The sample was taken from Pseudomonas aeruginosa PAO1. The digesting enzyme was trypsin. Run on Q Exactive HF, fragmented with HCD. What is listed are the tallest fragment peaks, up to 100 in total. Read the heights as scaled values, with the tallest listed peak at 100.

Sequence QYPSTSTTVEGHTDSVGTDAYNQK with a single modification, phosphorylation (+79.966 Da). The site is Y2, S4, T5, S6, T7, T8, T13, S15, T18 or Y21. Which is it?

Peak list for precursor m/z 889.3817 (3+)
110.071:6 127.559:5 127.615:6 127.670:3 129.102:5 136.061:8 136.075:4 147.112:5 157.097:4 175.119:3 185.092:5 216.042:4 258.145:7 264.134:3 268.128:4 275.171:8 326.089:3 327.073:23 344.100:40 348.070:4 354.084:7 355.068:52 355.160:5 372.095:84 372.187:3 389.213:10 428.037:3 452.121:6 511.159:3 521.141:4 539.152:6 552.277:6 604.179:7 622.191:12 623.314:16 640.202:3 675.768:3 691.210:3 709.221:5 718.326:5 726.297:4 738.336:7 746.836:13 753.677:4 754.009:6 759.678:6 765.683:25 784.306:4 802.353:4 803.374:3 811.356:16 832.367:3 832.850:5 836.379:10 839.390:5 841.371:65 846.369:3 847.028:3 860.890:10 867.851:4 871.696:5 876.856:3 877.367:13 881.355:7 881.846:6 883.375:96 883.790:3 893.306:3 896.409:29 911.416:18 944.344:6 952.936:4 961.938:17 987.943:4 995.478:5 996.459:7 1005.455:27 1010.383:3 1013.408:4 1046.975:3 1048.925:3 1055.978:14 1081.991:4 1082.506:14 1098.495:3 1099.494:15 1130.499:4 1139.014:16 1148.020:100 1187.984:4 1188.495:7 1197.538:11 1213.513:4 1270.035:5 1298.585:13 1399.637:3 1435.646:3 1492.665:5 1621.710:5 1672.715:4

Site = Y2; peptide = QY(ph)PSTSTTVEGHTDSVGTDAYNQK. b2 at 372.095, y21(2+) at 1099.494 and y22(2+) at 1148.020: consistent with Y2, not with S4. The assignment to Y2 agrees with b2 at 372.095, y21(2+) at 1099.494 and y22(2+) at 1148.020, while the assignment to T5 does not. Placement on Y2 fits b2 at 372.095, y19(2+) at 1005.455 and y22(2+) at 1148.020; placement on S6 does not.

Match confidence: 0.99
Annotation: 1148.020 = y22(2+) | 883.375 = parent-H2O(3+) | 372.095 = b2 | 355.068 = b2-NH3 | 344.100 = a2 | 896.409 = y8 | 1005.455 = y19(2+) | 765.683 = y22(3+) | 911.416 = y17(2+) | 961.938 = y18(2+) | 1139.014 = y22-H2O(2+) | 623.314 = y5 | 811.356 = y15(2+) | 1099.494 = y21(2+) | 1055.978 = y20(2+) | 1082.506 = y10 | 1298.585 = y12 | 746.836 = y14(2+) | 1197.538 = y11 | 389.213 = y3 | 860.890 = y16(2+) | 275.171 = y2 | 738.336 = y6 | 354.084 = b2-H2O | 258.145 = y2-NH3 | 539.152 = b4-NH3 | 452.121 = b3-NH3 | 552.277 = y4 | 110.071 = immonium H | 995.478 = y9 | 1492.665 = y14 | 718.326 = y13(2+) | 1621.710 = y15 | 839.390 = y7 | 129.102 = y1-H2O | 147.112 = y1 | 185.092 = internal PS | 1013.408 = b19-H2O(2+) | 268.128 = y4-NH3(2+) | 136.075 = immonium Y | 157.097 = internal VG | 952.936 = y18-H2O(2+) | 784.306 = b14-NH3(2+) | 802.353 = y15-H2O(2+) | 216.042 = immonium Y(ph) | 726.297 = b13-H2O(2+) | 1435.646 = y13 | 372.187 = y3-NH3 | 675.768 = b12-H2O(2+) | 1048.925 = b20-H2O(2+) | 876.856 = b16-H2O(2+) | 640.202 = b5-NH3 | 1046.975 = y20-H2O(2+)